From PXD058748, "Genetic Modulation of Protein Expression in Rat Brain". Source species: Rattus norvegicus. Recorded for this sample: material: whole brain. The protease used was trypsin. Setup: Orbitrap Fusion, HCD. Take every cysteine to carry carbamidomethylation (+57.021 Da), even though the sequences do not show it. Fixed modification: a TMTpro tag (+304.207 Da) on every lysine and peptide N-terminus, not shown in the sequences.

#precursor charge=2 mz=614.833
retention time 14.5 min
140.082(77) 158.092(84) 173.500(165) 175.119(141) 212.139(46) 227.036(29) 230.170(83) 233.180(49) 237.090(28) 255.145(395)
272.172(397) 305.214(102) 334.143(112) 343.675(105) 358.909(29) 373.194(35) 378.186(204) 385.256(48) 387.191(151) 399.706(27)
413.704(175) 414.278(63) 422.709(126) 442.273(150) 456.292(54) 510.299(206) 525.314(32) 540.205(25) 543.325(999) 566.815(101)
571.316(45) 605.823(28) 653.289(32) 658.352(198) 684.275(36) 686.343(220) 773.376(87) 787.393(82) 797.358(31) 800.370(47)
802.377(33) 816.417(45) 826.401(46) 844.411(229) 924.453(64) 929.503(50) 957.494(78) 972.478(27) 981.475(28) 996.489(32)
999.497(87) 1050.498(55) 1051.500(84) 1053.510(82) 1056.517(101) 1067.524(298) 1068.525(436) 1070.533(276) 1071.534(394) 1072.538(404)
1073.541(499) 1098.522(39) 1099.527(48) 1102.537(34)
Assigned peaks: [(543.325, "y5"), (272.172, "y2"), (255.145, "y2-NH3"), (844.411, "b5"), (686.343, "b3"), (378.186, "b4-H2O²⁺"), (658.352, "y6"), (413.704, "b5-H2O²⁺"), (387.191, "b4²⁺"), (442.273, "b1"), (175.119, "y1"), (422.709, "b5²⁺"), (305.214, "whole tag"), (773.376, "b4"), (158.092, "y1-NH3"), (787.393, "y7"), (957.494, "b6"), (414.278, "a1"), (456.292, "y4"), (929.503, "a6"), (385.256, "y3"), (826.401, "b5-H2O"), (816.417, "a5"), (571.316, "b2"), (525.314, "y5-H2O"), (605.823, "precursor-H2O²⁺")]
Best hit: HEDSAIPR, probability 99%
Mods: only the fixed ones
Monoisotopic mass: 1227.6532 Da
Share of listed intensity explained: 50%
Backbone bonds with an ion: 7 of 7
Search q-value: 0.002
Source protein: Cell division cycle 5-like protein (Cdc5l, O08837)
Residues: 758-765
Species: Rattus norvegicus